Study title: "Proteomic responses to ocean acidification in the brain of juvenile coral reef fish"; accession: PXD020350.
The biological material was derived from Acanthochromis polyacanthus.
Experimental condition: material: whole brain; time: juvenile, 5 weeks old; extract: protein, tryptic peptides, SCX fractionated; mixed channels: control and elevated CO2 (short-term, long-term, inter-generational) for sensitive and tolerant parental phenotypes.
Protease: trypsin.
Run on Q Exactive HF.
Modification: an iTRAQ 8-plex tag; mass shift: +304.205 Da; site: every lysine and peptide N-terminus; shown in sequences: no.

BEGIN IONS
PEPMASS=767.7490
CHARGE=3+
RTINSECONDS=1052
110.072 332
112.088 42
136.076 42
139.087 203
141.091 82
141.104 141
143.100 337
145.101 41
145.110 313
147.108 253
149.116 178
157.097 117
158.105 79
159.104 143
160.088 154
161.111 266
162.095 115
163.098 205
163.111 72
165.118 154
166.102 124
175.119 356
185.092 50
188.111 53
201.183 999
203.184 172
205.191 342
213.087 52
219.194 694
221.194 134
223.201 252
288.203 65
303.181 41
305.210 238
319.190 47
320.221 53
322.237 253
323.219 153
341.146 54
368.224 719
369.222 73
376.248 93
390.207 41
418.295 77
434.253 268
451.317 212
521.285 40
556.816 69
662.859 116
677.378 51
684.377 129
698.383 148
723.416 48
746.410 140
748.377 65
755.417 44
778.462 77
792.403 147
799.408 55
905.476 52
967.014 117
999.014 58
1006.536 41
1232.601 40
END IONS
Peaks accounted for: 175.119 (y(1)), 303.181 (y(2)), 748.377 (y(6)), 755.417 (y(10)²⁺), 434.253 (b(1)), 521.285 (b(2)), 677.378 (b(4)), 792.403 (b(5)), 905.476 (b(6)), 1006.536 (b(7)), 684.377 (y(6)-CH4SO), 799.408 (y(7)-CH4SO), 746.410 (y(10)-H2O²⁺), 112.088 (Imm-R-NH3), 305.210 (cleaved tag)
Proposed peptide: ESGVDLTKDNM(+15.99)ALQR 90%
Molecular formula: C82[13C]14H165N27[15N]2O33S
Monoisotopic mass: 2300.2256 Da
Precursor mass error: -0.2 ppm
Intensity explained: 17%
Bond coverage: 9 of 14
Organism: Acanthochromis polyacanthus